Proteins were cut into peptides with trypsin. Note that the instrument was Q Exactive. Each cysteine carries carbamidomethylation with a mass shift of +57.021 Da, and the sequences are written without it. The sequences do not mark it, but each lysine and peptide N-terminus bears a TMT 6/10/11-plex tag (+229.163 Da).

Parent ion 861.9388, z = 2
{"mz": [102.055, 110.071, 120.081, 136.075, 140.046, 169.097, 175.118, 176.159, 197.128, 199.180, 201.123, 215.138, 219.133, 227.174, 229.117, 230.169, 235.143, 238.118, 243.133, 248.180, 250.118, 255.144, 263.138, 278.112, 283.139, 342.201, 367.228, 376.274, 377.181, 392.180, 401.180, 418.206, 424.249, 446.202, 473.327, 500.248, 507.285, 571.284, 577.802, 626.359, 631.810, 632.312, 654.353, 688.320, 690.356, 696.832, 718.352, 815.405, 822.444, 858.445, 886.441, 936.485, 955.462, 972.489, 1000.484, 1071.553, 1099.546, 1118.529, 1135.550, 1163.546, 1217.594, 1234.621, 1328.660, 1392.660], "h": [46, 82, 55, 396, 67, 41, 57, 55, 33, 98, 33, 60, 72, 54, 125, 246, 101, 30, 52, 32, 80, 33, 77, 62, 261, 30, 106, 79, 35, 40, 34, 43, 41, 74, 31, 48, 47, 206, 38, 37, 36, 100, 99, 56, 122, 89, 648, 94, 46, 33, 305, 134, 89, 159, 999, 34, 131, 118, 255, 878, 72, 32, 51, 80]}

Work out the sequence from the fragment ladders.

The uncharged mass of the precursor at m/z 861.9388 (2+) is 1721.863 Da.

Stepping through the b ions from the N-terminus, beginning from a proton (1.007):
b1 367.228: +366.221 = H with the terminal +229.16
b2 424.249: +57.021 = G
b3 571.284: +147.035 = M(+15.99)
b4 718.352: +147.068 = F
b5 815.405: +97.053 = P
b6 886.441: +71.036 = A
b7 1000.484: +114.043 = N
b8 1163.546: +163.062 = Y
What remains between the final b ion and the whole peptide (MH+, less water)? 541.31 = a gap that this step does not resolve

Partial sequence: HGM[Oxidation]FPANY[gap 541.31].

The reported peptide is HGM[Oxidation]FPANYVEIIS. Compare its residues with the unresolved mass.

VEIIS accounts for the 541.31 gap (calc. 541.311).
The whole peptide comes to 1721.865 Da, against 1721.863 measured.

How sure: very strong, 99%
Ion assignments:
y2: 219.133
b1: 367.228
b2: 424.249
b3: 571.284
b4: 718.352
b5: 815.405
b6: 886.441
b7: 1000.484
b8: 1163.546
b9++: 631.810
y2-H2O: 201.123
b3-CH4SO: 507.285
b4-CH4SO: 654.353
b6-CH4SO: 822.444
b7-CH4SO: 936.485
b8-CH4SO: 1099.546
a4: 690.356
a6: 858.445
a7: 972.489
a8: 1135.550
PA internal: 169.097
II-CO internal: 199.180
EI-CO internal: 215.138
II internal: 227.174
VE internal: 229.117
YV-CO internal: 235.143
EI internal: 243.133
NY-CO internal: 250.118
YV internal: 263.138
NY internal: 278.112
PAN internal: 283.139
VEI internal: 342.201
NYV internal: 377.181
YVE internal: 392.180
PANY internal: 446.202
imm E: 102.055
imm H: 110.071
imm F: 120.081
imm Y: 136.075
tag ion: 230.169